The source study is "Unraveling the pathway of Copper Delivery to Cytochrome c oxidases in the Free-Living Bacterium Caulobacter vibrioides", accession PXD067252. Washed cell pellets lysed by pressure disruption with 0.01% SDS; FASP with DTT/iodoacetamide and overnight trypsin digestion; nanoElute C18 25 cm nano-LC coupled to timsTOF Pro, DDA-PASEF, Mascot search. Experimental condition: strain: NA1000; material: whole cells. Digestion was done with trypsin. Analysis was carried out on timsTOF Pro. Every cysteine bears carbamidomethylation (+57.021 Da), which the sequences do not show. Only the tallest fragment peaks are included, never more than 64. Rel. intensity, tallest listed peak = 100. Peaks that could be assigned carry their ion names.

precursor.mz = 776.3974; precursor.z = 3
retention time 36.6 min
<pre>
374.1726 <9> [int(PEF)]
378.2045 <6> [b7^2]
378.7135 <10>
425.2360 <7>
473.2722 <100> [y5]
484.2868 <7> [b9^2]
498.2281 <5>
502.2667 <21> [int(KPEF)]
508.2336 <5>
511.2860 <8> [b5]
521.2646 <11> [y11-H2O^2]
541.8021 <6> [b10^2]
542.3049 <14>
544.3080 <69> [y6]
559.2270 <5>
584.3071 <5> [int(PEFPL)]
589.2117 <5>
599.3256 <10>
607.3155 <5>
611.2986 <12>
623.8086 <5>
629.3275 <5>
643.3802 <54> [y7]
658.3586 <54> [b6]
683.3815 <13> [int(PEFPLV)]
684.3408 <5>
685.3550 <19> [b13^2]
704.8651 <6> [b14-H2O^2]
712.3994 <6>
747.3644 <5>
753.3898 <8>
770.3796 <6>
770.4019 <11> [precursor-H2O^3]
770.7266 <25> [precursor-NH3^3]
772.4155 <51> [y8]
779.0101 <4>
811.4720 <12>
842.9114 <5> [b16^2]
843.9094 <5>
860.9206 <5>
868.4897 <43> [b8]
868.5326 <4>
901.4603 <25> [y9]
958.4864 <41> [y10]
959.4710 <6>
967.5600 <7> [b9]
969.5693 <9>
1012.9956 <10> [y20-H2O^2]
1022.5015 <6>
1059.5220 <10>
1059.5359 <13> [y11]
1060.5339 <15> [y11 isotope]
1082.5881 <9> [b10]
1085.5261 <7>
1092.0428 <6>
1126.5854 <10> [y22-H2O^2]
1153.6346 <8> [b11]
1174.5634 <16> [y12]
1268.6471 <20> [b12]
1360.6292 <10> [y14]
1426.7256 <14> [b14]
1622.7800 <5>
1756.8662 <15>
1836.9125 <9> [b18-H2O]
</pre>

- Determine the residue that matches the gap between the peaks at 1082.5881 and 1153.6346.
  The residue mass of alanine (A) is 71.0371, which matches the gap of 71.0465.

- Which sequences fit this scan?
  GVKPEFPLVDADTGEEVAPAGTK
Est. probability: 0.99
Lower-ranked matches: -

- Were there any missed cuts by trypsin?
  No.

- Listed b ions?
  b5, b6, b7, b8, b9, b10, b11, b12, b13, b14 and b16.

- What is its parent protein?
  DNA-directed RNA polymerase subunit beta (rpoB, B8GZW7), residues 254 to 276.

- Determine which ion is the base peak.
  m/z 473.2722 is identified as y5, representing the last 5 residues (PAGTK), charge 1+.